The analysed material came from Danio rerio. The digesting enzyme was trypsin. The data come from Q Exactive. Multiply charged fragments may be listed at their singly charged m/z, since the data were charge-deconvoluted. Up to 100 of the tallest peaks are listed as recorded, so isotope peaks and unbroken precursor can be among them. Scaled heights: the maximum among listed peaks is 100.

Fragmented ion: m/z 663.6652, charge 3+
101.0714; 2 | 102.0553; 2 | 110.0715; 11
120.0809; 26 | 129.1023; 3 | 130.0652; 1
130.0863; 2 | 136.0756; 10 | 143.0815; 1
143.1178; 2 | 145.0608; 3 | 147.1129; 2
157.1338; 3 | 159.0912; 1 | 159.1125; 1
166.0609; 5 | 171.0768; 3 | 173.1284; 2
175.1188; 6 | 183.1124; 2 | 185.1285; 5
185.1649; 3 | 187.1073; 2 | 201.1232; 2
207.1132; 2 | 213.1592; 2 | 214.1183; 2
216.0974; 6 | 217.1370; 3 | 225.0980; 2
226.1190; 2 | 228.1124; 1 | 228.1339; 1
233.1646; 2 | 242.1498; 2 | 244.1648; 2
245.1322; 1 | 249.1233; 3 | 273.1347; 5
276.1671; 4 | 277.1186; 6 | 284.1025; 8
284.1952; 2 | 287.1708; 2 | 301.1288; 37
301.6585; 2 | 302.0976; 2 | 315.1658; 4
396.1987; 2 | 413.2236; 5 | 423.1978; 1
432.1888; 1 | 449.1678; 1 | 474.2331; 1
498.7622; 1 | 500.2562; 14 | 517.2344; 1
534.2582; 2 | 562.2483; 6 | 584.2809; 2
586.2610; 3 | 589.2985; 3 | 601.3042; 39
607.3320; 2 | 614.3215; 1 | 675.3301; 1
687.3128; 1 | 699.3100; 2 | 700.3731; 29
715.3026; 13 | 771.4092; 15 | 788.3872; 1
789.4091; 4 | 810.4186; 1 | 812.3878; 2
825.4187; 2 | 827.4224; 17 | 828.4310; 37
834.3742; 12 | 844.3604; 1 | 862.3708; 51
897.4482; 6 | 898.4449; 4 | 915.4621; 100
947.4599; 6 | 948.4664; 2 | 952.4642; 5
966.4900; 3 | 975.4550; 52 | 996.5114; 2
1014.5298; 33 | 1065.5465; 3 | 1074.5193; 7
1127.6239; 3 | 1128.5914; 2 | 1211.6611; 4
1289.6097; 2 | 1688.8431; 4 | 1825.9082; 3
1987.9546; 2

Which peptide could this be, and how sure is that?
1. YHIGDEFLVSGAVTSHTR 99%

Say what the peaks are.
915.4621,y9
975.4550,b8
862.3708,b7
601.3042,y5
828.4310,y8
301.1288,b2
1014.5298,y10
700.3731,y6
120.0809,immonium F
771.4092,y7
500.2562,y4
715.3026,b6
834.3742,a7
110.0715,immonium H
136.0756,immonium Y
1074.5193,b9
947.4599,a8
277.1186,int. EF
175.1188,y1
216.0974,int. SGA
897.4482,y9-H2O
273.1347,a2
413.2236,y3
898.4449,y9-H2O iso1
276.1671,y2
1688.8431,y16
315.1658,int. VSGA
586.2610,b5
249.1233,int. EF-CO
1825.9082,y17
1127.6239,y11
185.1649,int. LV-CO
145.0608,int. SG
187.1073,int. VS
207.1132,y3 2+
948.4664,a8 iso1
396.1987,b3-H2O
996.5114,y10-H2O
201.1232,int. VT
173.1284,int. VT-CO
213.1592,int. LV
584.2809,y5-NH3
183.1124,int. VT-H2O
302.0976,int. GDE
1289.6097,b12
225.0980,int. SH
102.0553,immonium E
449.1678,int. GDEF
423.1978,int. HIGD
159.1125,int. VS-CO
498.7622,y10-H2O 2+
844.3604,b7-H2O
810.4186,y8-H2O
788.3872,y15 2+
687.3128,a6
228.1339,int. GAV